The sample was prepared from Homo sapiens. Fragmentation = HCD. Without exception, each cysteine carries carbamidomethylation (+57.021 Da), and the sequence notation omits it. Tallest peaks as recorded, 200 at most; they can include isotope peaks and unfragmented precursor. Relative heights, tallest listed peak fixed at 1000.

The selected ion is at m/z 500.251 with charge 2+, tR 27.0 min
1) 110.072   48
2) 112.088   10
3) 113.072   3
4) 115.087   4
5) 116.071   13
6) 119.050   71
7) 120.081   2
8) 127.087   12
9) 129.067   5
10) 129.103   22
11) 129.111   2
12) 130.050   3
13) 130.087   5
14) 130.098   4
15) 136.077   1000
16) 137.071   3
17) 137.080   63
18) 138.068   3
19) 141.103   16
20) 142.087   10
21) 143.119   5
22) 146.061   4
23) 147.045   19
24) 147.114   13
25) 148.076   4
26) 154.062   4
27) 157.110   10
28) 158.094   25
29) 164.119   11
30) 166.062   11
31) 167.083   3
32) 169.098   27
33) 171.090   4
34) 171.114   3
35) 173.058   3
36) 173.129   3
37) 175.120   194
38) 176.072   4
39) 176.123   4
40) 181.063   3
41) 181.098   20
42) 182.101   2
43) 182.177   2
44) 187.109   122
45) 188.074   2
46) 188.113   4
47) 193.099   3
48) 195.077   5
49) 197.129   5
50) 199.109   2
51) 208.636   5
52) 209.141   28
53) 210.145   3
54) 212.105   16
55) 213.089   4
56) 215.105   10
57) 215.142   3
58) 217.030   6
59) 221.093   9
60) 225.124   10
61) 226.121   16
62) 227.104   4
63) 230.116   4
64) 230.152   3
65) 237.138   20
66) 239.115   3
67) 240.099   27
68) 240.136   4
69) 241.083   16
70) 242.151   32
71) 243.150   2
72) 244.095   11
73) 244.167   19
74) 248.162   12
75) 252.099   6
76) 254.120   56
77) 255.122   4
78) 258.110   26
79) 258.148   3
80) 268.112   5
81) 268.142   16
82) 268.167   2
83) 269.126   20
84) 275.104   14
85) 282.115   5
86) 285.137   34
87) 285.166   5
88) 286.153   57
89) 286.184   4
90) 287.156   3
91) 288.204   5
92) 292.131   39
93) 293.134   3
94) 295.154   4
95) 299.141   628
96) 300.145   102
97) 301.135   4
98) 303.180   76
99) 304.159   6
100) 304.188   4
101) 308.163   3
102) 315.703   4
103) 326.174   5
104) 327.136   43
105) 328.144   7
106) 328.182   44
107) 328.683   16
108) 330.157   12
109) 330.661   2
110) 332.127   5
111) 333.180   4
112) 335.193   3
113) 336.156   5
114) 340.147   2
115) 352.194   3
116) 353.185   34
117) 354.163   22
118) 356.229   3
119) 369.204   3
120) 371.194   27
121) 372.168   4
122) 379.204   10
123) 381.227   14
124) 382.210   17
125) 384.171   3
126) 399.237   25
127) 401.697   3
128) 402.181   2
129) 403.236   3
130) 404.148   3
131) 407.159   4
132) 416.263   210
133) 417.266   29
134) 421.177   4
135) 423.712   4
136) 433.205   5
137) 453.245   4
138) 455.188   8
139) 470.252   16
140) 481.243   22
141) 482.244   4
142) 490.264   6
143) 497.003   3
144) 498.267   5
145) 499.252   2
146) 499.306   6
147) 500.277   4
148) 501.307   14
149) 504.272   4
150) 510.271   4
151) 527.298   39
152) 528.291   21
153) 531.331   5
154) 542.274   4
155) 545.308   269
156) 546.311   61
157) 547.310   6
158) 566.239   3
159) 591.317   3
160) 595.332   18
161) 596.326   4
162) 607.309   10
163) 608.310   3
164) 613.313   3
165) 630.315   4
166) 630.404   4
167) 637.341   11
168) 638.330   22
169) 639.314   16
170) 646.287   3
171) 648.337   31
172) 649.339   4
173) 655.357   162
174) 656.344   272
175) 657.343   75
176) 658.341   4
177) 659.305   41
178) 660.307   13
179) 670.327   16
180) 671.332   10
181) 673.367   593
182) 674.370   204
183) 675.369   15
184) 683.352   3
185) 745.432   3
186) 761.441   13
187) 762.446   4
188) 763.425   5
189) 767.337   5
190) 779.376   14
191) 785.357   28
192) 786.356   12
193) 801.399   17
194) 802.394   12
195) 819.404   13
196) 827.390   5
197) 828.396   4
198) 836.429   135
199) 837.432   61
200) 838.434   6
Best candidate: YYQELQR
Est. probability: 99%
Competing matches: none
Formula: C45H66N12O14; Calculated monoisotopic mass: 998.4821 Da; Protein's organism: Homo sapiens; Neutral mass: 998.487 Da; Order not shown by the fragments: none
Peak annotations:
- immonium R-NH3, 112.088
- immonium Y, 136.077
- immonium Y isotope, 137.080
- y(1)-H2O, 157.110
- y(1)-NH3, 158.094
- y(1), 175.120
- y(1) isotope, 176.123
- int(QE-CO), 230.116
- int(QE-H2O), 240.099
- int(LQ), 242.151
- int(QE), 258.110
- y(2)-H2O, 285.166
- y(2)-NH3, 286.153
- y(2)-NH3 isotope, 287.156
- int(YQ), 292.131
- int(YQ) isotope, 293.134
- a(2), 299.141
- a(2) isotope, 300.145
- y(2), 303.180
- b(2), 327.136
- y(5)-H2O++, 328.182
- y(5)-H2O++ isotope, 328.683
- int(QEL-H2O), 353.185
- int(QEL), 371.194
- y(3)-NH3, 399.237
- y(3), 416.263
- y(3) isotope, 417.266
- int(YQE), 421.177
- int(QELQ), 499.252
- y(4)-H2O, 527.298
- y(4), 545.308
- y(4) isotope, 546.311
- y(4) 2nd isotope, 547.310
- y(5)-H2O, 655.357
- y(5)-NH3, 656.344
- y(5)-NH3 isotope, 657.343
- y(5)-NH3 2nd isotope, 658.341
- y(5), 673.367
- y(5) isotope, 674.370
- y(5) 2nd isotope, 675.369
- y(6)-NH3, 819.404
- y(6), 836.429
- y(6) isotope, 837.432
- y(6) 2nd isotope, 838.434